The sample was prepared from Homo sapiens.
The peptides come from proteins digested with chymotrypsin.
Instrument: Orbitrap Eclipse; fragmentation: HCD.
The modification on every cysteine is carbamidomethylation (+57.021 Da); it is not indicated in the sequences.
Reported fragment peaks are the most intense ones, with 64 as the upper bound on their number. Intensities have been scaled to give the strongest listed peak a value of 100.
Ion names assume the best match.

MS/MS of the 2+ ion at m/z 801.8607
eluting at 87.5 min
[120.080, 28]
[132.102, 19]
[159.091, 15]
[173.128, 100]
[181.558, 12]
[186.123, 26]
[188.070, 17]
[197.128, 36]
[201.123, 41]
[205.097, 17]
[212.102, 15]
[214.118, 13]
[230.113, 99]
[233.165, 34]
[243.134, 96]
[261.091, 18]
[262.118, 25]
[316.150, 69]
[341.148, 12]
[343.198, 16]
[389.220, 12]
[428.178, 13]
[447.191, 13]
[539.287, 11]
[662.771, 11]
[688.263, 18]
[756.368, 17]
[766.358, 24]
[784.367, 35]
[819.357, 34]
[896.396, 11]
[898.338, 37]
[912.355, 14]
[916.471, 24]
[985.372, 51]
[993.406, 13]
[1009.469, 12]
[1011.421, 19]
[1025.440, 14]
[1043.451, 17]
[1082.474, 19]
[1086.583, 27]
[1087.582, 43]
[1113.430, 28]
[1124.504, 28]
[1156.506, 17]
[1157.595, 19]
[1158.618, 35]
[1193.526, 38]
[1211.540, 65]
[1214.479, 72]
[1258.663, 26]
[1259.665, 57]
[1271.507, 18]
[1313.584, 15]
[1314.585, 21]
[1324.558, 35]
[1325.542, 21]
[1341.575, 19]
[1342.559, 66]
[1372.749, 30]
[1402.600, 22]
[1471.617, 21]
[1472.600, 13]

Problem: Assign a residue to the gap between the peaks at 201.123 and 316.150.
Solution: It works out to 115.027, which fits aspartate (D) (residue mass 115.027).

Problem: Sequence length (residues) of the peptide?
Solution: A total of 14 residues.

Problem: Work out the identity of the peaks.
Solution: 132.102 is y1 | 819.357 is y7 | 1043.451 is y9 | 1402.600 is y12 | 201.123 is b2 | 316.150 is b3 | 447.191 is b4 | 784.367 is b7 | 1009.469 is b9 | 1124.504 is b10 | 1211.540 is b11 | 1471.617 is b13 | 243.134 is y2-H2O | 1025.440 is y9-H2O | 766.358 is b7-H2O | 1193.526 is b11-H2O | 1324.558 is b12-H2O | 1325.542 is b12-NH3 | 173.128 is a2 | 756.368 is a7 | 261.091 is internal ME | 341.148 is internal PQD | 428.178 is internal PQDS | 688.263 is internal PQDSME

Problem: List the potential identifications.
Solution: SLDMLSHPQDSMEL - 0.99

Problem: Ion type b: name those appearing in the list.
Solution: b2, b3, b4, b7, b9, b10, b11 and b13.

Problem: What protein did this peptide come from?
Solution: Cytoplasmic dynein 1 intermediate chain 2 (DYNC1I2, Q13409), residues 411 to 424.